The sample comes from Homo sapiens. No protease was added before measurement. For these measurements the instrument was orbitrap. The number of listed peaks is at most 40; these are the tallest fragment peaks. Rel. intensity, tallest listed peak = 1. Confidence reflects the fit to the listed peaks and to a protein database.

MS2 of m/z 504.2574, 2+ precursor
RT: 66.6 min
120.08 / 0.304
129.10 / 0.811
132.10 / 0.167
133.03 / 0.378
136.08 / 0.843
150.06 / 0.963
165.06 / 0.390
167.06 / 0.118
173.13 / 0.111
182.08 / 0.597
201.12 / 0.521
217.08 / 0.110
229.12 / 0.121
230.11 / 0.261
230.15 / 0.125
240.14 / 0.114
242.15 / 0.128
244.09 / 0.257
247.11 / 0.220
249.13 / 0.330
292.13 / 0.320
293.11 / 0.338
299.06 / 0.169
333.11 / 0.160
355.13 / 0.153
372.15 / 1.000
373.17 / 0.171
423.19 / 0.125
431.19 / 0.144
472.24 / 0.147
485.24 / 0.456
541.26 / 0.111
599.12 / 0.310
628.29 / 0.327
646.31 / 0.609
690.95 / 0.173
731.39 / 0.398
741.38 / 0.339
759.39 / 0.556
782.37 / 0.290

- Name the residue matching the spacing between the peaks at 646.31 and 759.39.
  The spacing comes out at 113.08. That corresponds to leucine or isoleucine (L/I), residue mass 113.08.

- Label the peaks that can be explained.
  150.06: y1 | 230.15: a2 | 240.14: b2-H2O | 249.13: y2 | 373.17: b3 | 472.24: b4 | 541.26: b5-H2O | 628.29: b6-H2O | 646.31: b6 | 731.39: a7 | 741.38: b7-H2O | 759.39: b7

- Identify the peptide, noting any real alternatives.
  KEDVSSIVM (0.99)

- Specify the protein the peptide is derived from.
  Nesprin-1 (SYNE1, Q8NF91), residues 7093 to 7101.

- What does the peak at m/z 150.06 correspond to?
  That's y1 at m/z 150.06, in other words the last residue (M), charge 1+.

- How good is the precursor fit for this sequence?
  The calculated m/z comes out at 504.2575, for an error of -0.2 ppm.